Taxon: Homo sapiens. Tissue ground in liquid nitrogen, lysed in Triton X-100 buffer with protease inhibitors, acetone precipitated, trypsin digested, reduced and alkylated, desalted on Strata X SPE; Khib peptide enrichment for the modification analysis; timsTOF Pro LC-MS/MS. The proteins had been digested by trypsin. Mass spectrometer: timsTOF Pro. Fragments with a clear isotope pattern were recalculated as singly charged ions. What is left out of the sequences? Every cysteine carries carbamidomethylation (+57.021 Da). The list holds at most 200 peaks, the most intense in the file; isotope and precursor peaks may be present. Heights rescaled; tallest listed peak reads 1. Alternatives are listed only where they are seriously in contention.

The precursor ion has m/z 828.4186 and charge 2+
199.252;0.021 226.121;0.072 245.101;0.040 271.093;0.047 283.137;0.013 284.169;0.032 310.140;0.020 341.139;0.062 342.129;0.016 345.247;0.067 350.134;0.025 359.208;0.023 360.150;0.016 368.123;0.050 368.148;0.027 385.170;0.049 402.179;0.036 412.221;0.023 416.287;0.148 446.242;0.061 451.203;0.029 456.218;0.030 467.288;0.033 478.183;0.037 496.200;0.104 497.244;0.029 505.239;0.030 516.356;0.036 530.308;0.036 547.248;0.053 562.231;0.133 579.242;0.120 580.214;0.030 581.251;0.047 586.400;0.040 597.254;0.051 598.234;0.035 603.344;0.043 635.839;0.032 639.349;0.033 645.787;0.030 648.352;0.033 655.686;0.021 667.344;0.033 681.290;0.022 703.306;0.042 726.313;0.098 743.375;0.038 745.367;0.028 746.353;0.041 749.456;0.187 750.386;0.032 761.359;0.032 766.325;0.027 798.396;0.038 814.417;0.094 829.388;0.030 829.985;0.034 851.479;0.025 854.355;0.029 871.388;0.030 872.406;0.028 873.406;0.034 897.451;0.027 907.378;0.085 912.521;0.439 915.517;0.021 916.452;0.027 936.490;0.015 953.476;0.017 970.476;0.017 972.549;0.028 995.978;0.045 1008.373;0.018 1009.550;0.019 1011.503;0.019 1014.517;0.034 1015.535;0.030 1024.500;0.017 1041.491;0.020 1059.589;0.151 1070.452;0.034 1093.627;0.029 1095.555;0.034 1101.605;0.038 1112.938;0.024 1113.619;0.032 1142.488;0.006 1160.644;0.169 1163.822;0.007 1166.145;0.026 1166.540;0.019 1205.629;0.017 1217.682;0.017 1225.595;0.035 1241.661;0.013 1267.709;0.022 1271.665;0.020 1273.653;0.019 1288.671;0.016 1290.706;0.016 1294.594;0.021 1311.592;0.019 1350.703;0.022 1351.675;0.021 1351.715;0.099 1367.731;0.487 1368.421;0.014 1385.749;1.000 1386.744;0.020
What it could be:
1. (+26)-EDPQTFYYAVAVVK: 90%
Theoretical neutral mass: 1654.8243 Da
Precursor error: -1.0 ppm
Protein: Serotransferrin (TF, P02787)
Stretches of unproven order: E1-D2, A9-V10, V12-K14
Identified fragments: 345.247 y3, 416.287 y4, 586.400 y6, 749.456 y7, 912.521 y8, 1059.589 y9, 530.308 y9++, 1160.644 y10, 1385.749 y12, 271.093 b2, 368.148 b3, 496.200 b4, 597.254 b5, 907.378 b7, 1070.452 b8, 1311.592 b11, 1271.665 y11-NH3, 635.839 y11-H2O++, 1367.731 y12-H2O, 350.134 b3-H2O, 579.242 b5-H2O, 726.313 b6-H2O, 226.121 internal-PQ, 497.244 internal-YYAV, 1386.744 y12 M+1